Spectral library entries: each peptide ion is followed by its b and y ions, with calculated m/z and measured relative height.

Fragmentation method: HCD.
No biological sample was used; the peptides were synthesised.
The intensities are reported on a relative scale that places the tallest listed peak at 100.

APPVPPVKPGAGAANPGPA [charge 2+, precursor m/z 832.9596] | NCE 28
169.0972 9 b2
187.1077 51 y2
244.1292 13 y3
266.1499 14 b3
341.1819 100 y4
365.2183 15 b4
455.2249 5 y5
650.8541 6 y15++
739.9094 6 b17++
797.4410 7 y18++
1300.7008 28 y15
1324.7372 36 b15
1478.8114 6 b17

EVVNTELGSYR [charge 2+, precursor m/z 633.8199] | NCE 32
175.1190 10 y1
229.1183 76 b2
328.1867 8 b3
338.1823 6 y2
413.2087 1 y7++
425.2143 10 y3
442.2296 2 b4
470.2302 1 y8++
482.2358 64 y4
519.7643 1 y9++
543.2773 2 b5
595.3198 67 y5
672.3199 1 b6
724.3624 47 y6
825.4101 60 y7
939.4531 100 y8
1038.5215 67 y9
1137.5898 1 y10

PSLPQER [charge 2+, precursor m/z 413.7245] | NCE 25
175.1190 3 y1
185.0921 27 b2
265.1401 5 y4++
298.1761 10 b3
304.1616 1 y2
321.6821 5 y5++
395.2289 1 b4
432.2201 2 y3
523.2875 1 b5
529.2729 100 y4
642.3569 31 y5
652.3301 1 b6
729.3890 54 y6

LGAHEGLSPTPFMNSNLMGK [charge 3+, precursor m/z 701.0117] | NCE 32
147.1128 8 y1
171.1128 23 b2
204.1343 38 y2
242.1499 2 b3
335.1747 27 y3
379.2088 15 b4
382.1920 1 y7++
383.1981 4 b8++
431.7245 21 b9++
447.7122 2 y8++
448.2588 11 y4
482.2484 10 b10++
508.2514 28 b5
521.2465 1 y9++
530.7747 3 b11++
562.3018 11 y5
565.2729 20 b6
569.7728 89 y10++
604.3090 4 b12++
620.2966 2 y11++
649.3338 25 y6
668.8231 1 y12++
678.3569 44 b7
712.3391 1 y13++
726.8506 1 b14++
763.3767 53 y7
765.3890 100 b8
861.9131 1 y16++
862.4418 4 b9
883.9302 1 b17++
894.4172 69 y8
963.4894 41 b10
1041.4856 41 y9
1138.5383 70 y10
1207.6106 5 b12
1239.5861 3 y11
1336.6388 1 y12

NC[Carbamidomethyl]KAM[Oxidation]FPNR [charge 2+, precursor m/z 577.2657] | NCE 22
175.1190 6 y1
275.0808 83 b2
386.2146 40 y3
403.1758 21 b3
440.2289 64 y7++
474.2129 24 b4
520.2442 73 y8++
533.2831 31 y4
621.2484 21 b5
680.3185 42 y5
751.3556 100 y6
768.3168 21 b6
879.4506 67 y7

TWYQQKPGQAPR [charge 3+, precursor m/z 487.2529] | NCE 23
175.1190 2 y1
272.1717 1 y2
288.1343 26 b2
313.1745 4 y6++
377.2219 3 y7++
418.2085 2 b6++
441.2512 3 y8++
451.1976 3 b3
505.2805 12 y9++
559.2749 1 b9++
586.8122 100 y10++
625.3416 8 y6
679.8518 4 y11++

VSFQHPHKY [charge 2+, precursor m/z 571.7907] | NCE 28
182.0812 3 y1
187.1077 16 b2
310.1761 42 y2
334.1761 2 b3
341.1770 1 y5++
405.2063 3 y6++
417.2063 1 b7++
447.2350 20 y3
462.2347 10 b4
478.7405 61 y7++
481.2538 87 b8++
522.2565 100 y8++
544.2878 74 y4
599.2936 43 b5
681.3467 22 y5
696.3464 3 b6
809.4053 14 y6
833.4053 26 b7
956.4737 28 y7
961.5002 2 b8
1043.5057 19 y8

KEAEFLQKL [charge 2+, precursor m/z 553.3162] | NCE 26
132.1019 9 y1
258.1448 7 b2
260.1969 59 y2
329.1819 4 b3
388.2554 12 y3
458.2245 10 b4
487.7689 6 b8++
501.3395 10 y4
605.2930 21 b5
648.4079 16 y5
718.3770 47 b6
777.4505 6 y6
846.4356 100 b7
848.4876 45 y7
974.5306 14 b8
977.5302 55 y8

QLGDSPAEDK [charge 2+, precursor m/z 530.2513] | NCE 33
147.1128 15 y1
242.1499 13 b2
262.1397 40 y2
280.1397 7 y5++
299.1714 2 b3
323.6558 8 y6++
381.1692 1 y7++
391.1823 13 y3
409.6800 1 y8++
462.2195 13 y4
559.2722 78 y5
646.3043 66 y6
761.3312 14 y7
818.3527 100 y8
913.3898 3 b9
931.4367 11 y9